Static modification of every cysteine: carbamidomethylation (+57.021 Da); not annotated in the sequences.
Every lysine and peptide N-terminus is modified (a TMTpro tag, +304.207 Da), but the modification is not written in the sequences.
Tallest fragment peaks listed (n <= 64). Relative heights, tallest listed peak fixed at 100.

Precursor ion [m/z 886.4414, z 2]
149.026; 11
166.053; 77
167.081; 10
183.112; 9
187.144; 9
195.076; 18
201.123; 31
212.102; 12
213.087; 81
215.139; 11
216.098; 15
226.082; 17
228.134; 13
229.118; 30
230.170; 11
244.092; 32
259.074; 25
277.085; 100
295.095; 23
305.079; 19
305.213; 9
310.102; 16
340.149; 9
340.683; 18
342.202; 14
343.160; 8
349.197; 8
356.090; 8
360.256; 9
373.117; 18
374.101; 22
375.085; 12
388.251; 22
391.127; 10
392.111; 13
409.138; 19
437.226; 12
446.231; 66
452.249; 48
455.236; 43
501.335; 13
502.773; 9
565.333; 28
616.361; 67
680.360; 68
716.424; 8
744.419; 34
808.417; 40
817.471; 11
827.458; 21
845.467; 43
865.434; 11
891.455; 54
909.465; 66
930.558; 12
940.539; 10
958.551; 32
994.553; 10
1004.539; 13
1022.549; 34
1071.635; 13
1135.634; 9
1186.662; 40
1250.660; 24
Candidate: M[Oxidation]LDQTLLDLNEM[Oxidation]
Estimated probability: 0.99
Formula: C68[13C]7H127N15[15N]2O27S2 | Calculated mass: 1770.8704 Da | Cleavages seen: 11 of 11 | Protein: Isoform 2 of Tropomyosin alpha-3 chain (TPM3, P06753-2) | Position in protein: 237-248 | Precursor neutral mass: 1770.868 Da
Annotated peaks: y1 (166.053), y2-18 (277.085), y2 (295.095), cleaved tag (305.213), internal-LLD (342.202), internal-DLN (343.160), y3-18 (391.127), y3-17 (392.111), y3 (409.138), b1 (452.249), b2-64 (501.335), b2 (565.333), b3-64 (616.361), b3 (680.360), b4-64 (744.419), b4 (808.417), b5-64 (845.467), b5-18 (891.455), b5 (909.465), b6-64 (958.551), a6 (994.553), b6-18 (1004.539), b6 (1022.549), b7-64 (1071.635), b7 (1135.634), b8-64 (1186.662), b8 (1250.660)

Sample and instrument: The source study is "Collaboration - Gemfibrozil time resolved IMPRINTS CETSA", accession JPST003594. Sample origin: Homo sapiens. The sample: strain: PC3; fraction: 7. Proteolysis was carried out with trypsin. Fragmentation: HCD; instrument: Q Exactive.